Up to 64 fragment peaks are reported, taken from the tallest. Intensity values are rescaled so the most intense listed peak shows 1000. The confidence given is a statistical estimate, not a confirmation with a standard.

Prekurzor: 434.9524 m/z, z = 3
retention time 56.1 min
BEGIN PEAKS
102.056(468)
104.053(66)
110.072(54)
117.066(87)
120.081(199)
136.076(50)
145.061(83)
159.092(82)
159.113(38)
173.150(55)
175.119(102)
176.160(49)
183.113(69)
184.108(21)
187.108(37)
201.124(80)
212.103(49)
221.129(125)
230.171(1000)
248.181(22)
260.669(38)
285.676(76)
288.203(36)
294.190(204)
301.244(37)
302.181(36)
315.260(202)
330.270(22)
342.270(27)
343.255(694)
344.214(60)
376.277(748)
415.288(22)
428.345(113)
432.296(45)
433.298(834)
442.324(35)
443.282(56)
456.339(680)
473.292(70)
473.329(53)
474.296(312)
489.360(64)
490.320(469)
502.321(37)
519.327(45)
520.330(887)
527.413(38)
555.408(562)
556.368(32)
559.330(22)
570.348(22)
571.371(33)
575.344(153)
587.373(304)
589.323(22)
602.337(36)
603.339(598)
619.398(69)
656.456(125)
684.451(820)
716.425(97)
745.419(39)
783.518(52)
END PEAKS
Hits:
* [TMT6plex]-LIVEVSGK[TMT6plex] (prob. 0.99)
Modifications: a TMT 6/10/11-plex tag on the N-terminus and a TMT 6/10/11-plex tag on K8
Calculated monoisotopic mass: 1301.8324 Da
Matched intensity: 65%
From protein: protein-glutamine gamma-glutamyltransferase (f13a1b, I3K585)
Protein positions: 647-654
Organism: Oreochromis niloticus
Annotation: 376.277 = y1+ +K[TMT6plex] | 433.298 = y2+ +G | 520.330 = y3+ +S | 260.669 = y3++ | 619.398 = y4+ +V | 343.255 = b1+ +[TMT6plex]-L | 456.339 = b2+ +I | 555.408 = b3+ +V | 684.451 = b4+ +E | 783.518 = b5+ +V | 415.288 = y2-H2O+ | 502.321 = y3-H2O+ | 315.260 = a1+ | 428.345 = a2+ | 527.413 = a3+ | 656.456 = a4+ | 117.066 = SG-CO internal | 145.061 = SG internal | 159.113 = VS-CO internal | 187.108 = VS internal | 102.056 = Imm-E | 230.171 = tag ion

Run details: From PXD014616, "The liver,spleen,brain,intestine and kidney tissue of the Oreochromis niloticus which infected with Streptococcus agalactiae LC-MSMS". This one is from Oreochromis niloticus niloticus. Digestion enzyme: trypsin. Tandem mass spectra were obtained on Q Exactive by means of HCD fragmentation.